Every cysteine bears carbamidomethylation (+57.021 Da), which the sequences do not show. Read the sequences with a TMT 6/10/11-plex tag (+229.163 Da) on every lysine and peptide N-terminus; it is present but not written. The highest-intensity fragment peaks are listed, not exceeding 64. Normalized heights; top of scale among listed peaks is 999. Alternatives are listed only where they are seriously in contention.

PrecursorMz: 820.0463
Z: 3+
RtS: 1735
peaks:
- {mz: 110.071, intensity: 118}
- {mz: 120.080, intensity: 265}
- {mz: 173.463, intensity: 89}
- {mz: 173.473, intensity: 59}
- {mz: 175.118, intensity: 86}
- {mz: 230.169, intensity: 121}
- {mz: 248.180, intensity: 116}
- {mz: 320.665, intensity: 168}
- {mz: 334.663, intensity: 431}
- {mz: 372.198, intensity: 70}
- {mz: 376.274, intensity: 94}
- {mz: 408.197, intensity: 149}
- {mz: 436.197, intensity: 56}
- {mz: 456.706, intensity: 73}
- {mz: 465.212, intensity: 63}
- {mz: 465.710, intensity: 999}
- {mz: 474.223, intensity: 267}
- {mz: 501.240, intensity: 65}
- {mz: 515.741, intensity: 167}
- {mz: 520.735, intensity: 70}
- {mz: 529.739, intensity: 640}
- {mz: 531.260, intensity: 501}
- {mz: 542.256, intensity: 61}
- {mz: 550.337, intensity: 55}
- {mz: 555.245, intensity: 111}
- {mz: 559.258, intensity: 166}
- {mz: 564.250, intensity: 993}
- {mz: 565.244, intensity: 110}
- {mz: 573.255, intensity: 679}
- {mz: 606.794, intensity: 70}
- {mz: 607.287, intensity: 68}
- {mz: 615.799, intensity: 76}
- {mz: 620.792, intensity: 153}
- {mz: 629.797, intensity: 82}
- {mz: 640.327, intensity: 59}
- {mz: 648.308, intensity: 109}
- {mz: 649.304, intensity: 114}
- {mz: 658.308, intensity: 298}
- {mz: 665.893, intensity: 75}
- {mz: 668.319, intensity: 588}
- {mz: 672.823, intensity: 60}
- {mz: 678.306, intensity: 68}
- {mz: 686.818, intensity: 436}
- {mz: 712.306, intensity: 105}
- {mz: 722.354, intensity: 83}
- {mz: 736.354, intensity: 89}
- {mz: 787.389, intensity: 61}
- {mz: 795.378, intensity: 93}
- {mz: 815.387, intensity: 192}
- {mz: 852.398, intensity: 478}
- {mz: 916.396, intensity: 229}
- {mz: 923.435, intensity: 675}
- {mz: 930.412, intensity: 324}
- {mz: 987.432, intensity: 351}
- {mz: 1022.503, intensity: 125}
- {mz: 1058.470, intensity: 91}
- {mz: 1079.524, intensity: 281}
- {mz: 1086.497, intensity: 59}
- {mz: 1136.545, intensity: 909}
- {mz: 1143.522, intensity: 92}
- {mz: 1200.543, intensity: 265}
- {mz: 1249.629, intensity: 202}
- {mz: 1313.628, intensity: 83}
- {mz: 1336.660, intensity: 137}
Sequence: EGDHFDQSLGGVAGFFENM(+15.99)R [confident, 99%]
Mods: oxidation on M19
Chemical formula: C104[13C]4H157N28[15N]O35S
Error: -2.1 ppm
Explained intensity: 87%
Bond coverage: 15 of 19
Protein match: PH domain-containing protein (CTHT_0043960, G0S8Z2)
Position in protein: 145-164
Species: Chaetomium thermophilum
Precursor neutral mass: 2457.117 Da
Interpreted peaks: {"y1 +R": 175.118, "y3 +NM(+15.99)": 436.197, "y4 +E": 565.244, "y5 +F": 712.306, "y7 +GF": 916.396, "y8 +A": 987.432, "y9 +V": 1086.497, "y10 +G": 1143.522, "y11 +G": 1200.543, "y12 +L": 1313.628, "b3 +EGD": 531.260, "b4 +H": 668.319, "b4++": 334.663, "b5 +F": 815.387, "b5++": 408.197, "b6 +D": 930.412, "b6++": 465.710, "b7 +Q": 1058.470, "b7++": 529.739, "b8++ +S": 573.255, "b9++ +L": 629.797, "b10++ +G": 658.308, "b11++ +G": 686.818, "b12++ +V": 736.354, "y3-CH4SO": 372.198, "y4-CH4SO": 501.240, "y6-CH4SO": 795.378, "y7-CH4SO": 852.398, "y8-CH4SO": 923.435, "y9-CH4SO": 1022.503, "y10-CH4SO": 1079.524, "y11-CH4SO": 1136.545, "y12-CH4SO": 1249.629, "y12-H2O++": 648.308, "y13-CH4SO": 1336.660, "b6-H2O++": 456.706, "b7-H2O++": 520.735, "b8-H2O++": 564.250, "b9-H2O++": 620.792, "b10-H2O++": 649.304, "b11-NH3++": 678.306, "a4": 640.327, "a5": 787.389, "imm(H)": 110.071, "imm(F)": 120.080, "tag ion": 230.169}

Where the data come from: Derived from Thermochaetoides thermophila. Recorded for this sample: strain: CGMCC 3.17990; material: mycelium; medium: CCM medium; time: 3 days growth; temperature: 30, 50 and 55 °C mixed in one TMT set; fraction: 12. Peptides were produced with trypsin as the protease. The mass spectrometer used was Q Exactive Plus, with HCD as the fragmentation method.